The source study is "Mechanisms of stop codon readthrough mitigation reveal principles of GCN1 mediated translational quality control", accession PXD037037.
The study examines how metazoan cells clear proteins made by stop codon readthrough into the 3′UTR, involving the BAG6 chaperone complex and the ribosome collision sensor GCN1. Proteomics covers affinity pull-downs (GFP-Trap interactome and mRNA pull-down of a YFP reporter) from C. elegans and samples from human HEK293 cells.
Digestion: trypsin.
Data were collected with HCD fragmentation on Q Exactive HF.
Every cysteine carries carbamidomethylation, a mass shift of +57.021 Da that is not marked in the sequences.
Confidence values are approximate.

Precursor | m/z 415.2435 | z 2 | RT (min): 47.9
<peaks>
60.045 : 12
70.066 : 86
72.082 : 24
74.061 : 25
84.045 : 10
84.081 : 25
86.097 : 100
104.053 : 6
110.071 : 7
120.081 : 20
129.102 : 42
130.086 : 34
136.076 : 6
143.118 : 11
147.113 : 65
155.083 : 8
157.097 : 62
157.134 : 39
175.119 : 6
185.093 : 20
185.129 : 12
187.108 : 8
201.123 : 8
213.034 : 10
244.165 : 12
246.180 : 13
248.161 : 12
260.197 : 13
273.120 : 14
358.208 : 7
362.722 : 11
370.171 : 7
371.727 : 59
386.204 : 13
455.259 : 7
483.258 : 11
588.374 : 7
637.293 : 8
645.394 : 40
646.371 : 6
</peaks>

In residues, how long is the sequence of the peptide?
Peptide length = 8 residues.

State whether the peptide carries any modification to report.
No modification to report.

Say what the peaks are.
a1 = 60.045, immonium P = 70.066, immonium T = 74.061, immonium K-17 = 84.081, immonium L/I = 86.097, y1-18 = 129.102, y1-17 = 130.086, y1 = 147.113, int. PG = 155.083, a2 = 157.097, b2 = 185.093, y4(2+) = 244.165, y2 = 260.197, int. GTN = 273.120, y7-18(2+) = 362.722, int. PGTN = 370.171, y7(2+) = 371.727, int. GTNL = 386.204, int. PGTNL = 483.258, y5 = 588.374, y6 = 645.394

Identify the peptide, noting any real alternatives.
SPGTNLLK (confident)

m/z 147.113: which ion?
That peak, m/z 147.113, is y1: the last residue (K), charge 1+.